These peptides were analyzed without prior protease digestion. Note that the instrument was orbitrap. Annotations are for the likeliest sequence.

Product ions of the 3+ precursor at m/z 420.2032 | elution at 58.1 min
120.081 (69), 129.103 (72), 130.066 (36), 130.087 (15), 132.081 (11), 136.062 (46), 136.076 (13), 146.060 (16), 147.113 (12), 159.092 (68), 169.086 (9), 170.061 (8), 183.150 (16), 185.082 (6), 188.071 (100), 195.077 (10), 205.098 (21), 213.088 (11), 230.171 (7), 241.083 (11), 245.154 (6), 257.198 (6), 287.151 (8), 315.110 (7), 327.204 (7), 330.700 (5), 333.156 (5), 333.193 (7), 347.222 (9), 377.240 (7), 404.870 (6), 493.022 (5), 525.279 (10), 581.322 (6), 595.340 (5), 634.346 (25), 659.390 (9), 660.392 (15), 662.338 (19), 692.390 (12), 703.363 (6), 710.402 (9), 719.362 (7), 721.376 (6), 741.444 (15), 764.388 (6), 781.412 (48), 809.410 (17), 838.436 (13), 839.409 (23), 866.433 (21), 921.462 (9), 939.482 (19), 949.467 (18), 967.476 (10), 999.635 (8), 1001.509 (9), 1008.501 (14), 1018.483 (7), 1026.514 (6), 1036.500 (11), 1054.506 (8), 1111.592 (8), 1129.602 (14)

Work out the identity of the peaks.
205.098 [y1 +W], 241.083 [b2 +[-17.0265]-QE], 525.279 [b4 +KR], 662.338 [b5 +H], 809.410 [b6 +F], 866.433 [b7 +G], 967.476 [b8 +T], 1054.506 [b9 +S], 949.467 [b8-H2O], 1036.500 [b9-H2O], 213.088 [a2], 634.346 [a5], 781.412 [a6], 838.436 [a7], 939.482 [a8], 1026.514 [a9], 120.081 [imm. F], 159.092 [imm. W]

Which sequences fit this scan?
1. [-17.0265]-QEKRHFGTSW, very high

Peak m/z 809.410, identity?
The signal at m/z 809.410 is annotated b6: the first 6 residues (QEKRHF), charge 1+.

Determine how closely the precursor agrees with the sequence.
The theoretical m/z is 420.2036, which gives an error of -1.0 ppm.

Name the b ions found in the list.
b2, b4, b5, b6, b7, b8 and b9.